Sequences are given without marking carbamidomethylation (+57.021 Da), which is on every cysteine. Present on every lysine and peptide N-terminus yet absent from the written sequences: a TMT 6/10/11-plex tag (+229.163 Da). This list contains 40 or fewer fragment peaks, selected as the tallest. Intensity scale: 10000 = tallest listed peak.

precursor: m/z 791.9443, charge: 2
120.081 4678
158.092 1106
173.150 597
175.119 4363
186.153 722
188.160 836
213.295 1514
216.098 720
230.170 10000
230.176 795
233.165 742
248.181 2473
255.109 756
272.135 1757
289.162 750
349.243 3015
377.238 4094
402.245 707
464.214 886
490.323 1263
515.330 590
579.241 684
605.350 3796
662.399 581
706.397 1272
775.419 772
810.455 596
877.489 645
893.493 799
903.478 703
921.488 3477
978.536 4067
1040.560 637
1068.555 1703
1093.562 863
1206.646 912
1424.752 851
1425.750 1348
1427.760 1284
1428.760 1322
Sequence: FIDTSQFILNR (prob. 0.99)
Monoisotopic mass: 1581.8718 Da
Mass error: +1.4 ppm
Bond coverage: 9 of 10
Ion assignments: 230.170 -> whole tag; 120.081 -> immonium F; 175.119 -> y1; 377.238 -> b1; 978.536 -> y8; 605.350 -> b3; 921.488 -> b6; 349.243 -> a1; 272.135 -> y2-17; 1068.555 -> b7; 706.397 -> b4; 490.323 -> b2; 158.092 -> y1-17; 1206.646 -> y10; 464.214 -> internal-TSQF; 1093.562 -> y9; 893.493 -> a6; 775.419 -> b5-18; 289.162 -> y2; 216.098 -> internal-SQ; 402.245 -> y3; 903.478 -> b6-18; 877.489 -> y7; 1040.560 -> a7; 515.330 -> y4; 662.399 -> y5

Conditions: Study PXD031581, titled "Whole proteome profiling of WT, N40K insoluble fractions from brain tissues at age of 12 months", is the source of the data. Taxon: Mus musculus. Sample conditions: run type: fraction series; material: hippocampus; time: 12 months of age; extract: RIPA-insoluble fraction (8 M urea, 2% SDS); tmt mix: wild type and N40K transgenic; fraction: 30. Digested with trypsin. Instrument used: Q Exactive HF. Fragmentation used: HCD.